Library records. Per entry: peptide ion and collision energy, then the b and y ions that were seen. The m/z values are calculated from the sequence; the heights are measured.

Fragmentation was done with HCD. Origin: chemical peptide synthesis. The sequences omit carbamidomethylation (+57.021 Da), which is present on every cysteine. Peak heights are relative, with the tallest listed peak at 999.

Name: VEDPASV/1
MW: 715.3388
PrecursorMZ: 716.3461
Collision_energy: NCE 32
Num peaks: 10
118.086 10 y1
205.118 170 y2
229.118 110 b2
276.155 70 y3
344.145 340 b3
373.208 999 y4
441.198 110 b4
488.235 190 y5
512.235 190 b5
599.267 160 b6

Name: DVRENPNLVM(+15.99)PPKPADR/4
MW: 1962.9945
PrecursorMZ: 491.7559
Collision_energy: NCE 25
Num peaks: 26
175.119 50 y1
215.103 40 b2
307.648 60 b5^2
309.829 20 y8^3
342.195 20 y6^2
356.175 50 b6^2
371.204 20 b3
380.546 20 y10^3
390.722 290 y7^2
413.196 120 b7^2
450.911 879 y12^3
458.236 80 y4
464.239 699 y8^2
469.738 90 b8^2
500.246 80 b4
513.774 629 y9^2
519.272 20 b9^2
570.316 559 y10^2
583.974 90 y15^3
614.289 999 b5
627.337 230 y11^2
675.864 50 y12^2
683.383 20 y6
780.436 190 y7
825.385 140 b7
927.472 10 y8

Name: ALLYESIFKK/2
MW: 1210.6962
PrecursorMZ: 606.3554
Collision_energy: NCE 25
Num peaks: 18
147.113 100 y1
185.128 589 b2
275.208 60 y2
298.213 310 b3
422.276 70 y3
457.753 80 y7^2
461.276 40 b4
514.295 999 y8^2
535.360 30 y4
570.837 200 y9^2
590.318 30 b5
622.392 190 y5
677.350 20 b6
751.435 360 y6
790.435 20 b7
914.498 749 y7
937.503 10 b8
1027.582 559 y8

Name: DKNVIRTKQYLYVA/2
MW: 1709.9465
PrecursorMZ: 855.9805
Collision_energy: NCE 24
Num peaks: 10
244.129 23 b2
457.241 23 b4
623.849 46 b10^2
680.391 279 b11^2
761.922 651 b12^2
798.467 93 y13^2
811.457 999 b13^2
955.568 46 b8
1083.627 23 b9
1359.774 23 b11

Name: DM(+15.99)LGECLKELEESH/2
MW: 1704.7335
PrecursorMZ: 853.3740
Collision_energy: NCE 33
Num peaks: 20
156.077 999 y1
243.109 390 y2
263.070 430 b2
372.151 120 y3
376.154 80 b3
433.175 50 b4
501.194 80 y4
562.218 30 b5
572.769 40 y9^2
614.278 90 y5
637.290 20 y10^2
665.801 100 y11^2
722.343 110 y12^2
743.321 100 y6
795.861 30 y13^2
835.332 20 b7
871.416 110 y7
984.500 50 y8
1144.530 50 y9
1330.594 60 y11

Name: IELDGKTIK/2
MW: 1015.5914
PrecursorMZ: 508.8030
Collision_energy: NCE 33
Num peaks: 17
147.113 240 y1
243.134 679 b2
260.197 70 y2
273.684 10 y5^2
331.198 20 y6^2
356.218 20 b3
361.245 150 y3
387.740 90 y7^2
452.261 70 y8^2
471.245 20 b4
489.340 40 y4
546.361 380 y5
656.361 10 b6
661.388 440 y6
757.409 80 b7
774.472 999 y7
903.515 500 y8

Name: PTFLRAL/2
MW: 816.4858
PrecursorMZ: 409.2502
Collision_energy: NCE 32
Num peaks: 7
132.102 30 y1
199.108 80 b2
308.184 10 b5^2
359.240 70 y3
472.324 170 y4
619.393 609 y5
720.440 999 y6

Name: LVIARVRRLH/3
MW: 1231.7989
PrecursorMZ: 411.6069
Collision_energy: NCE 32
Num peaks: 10
156.077 319 y1
213.160 208 b2
269.161 28 y2
397.281 14 b4
404.779 28 b7^2
425.262 42 y3
454.288 166 y7^2
482.830 375 b8^2
510.831 999 y8^2
560.365 736 y9^2

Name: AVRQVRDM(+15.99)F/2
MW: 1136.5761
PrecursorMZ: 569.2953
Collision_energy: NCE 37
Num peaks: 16
166.086 170 y1
171.113 180 b2
313.122 10 y2
327.214 210 b3
355.725 190 b6^2
413.238 999 b7^2
428.149 20 y3
455.272 120 b4
486.756 120 b8^2
533.777 20 y8^2
554.341 200 b5
584.250 50 y4
683.318 60 y5
710.442 10 b6
811.377 110 y6
825.469 20 b7

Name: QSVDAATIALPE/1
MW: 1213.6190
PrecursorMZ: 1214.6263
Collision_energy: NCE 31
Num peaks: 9
216.098 261 b2
245.113 999 y2
315.166 217 b3
430.193 760 b4
501.230 739 b5
572.267 586 b6
673.315 739 b7
786.399 500 b8
857.436 825 b9

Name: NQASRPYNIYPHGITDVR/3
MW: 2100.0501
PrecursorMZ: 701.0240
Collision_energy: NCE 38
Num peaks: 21
175.119 170 y1
243.109 110 b2
274.187 999 y2
314.146 30 b3
389.214 20 y3
399.217 80 y7^2
447.743 20 y8^2
466.223 70 b8^2
490.262 30 y4
522.765 30 b9^2
557.279 60 b5
660.367 260 y6
721.352 20 b12^2
797.426 130 y7
817.395 40 b7
894.479 420 y8
929.982 30 y16^2
931.438 290 b8
1044.522 140 b9
1057.542 50 y9
1207.585 110 b10

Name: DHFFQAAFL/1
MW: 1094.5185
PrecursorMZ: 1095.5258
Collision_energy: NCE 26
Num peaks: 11
253.093 170 b2
400.162 410 b3
547.230 300 b4
549.303 40 y5
675.289 480 b5
696.372 40 y6
746.326 739 b6
817.363 999 b7
843.440 20 y7
964.431 609 b8
980.499 40 y8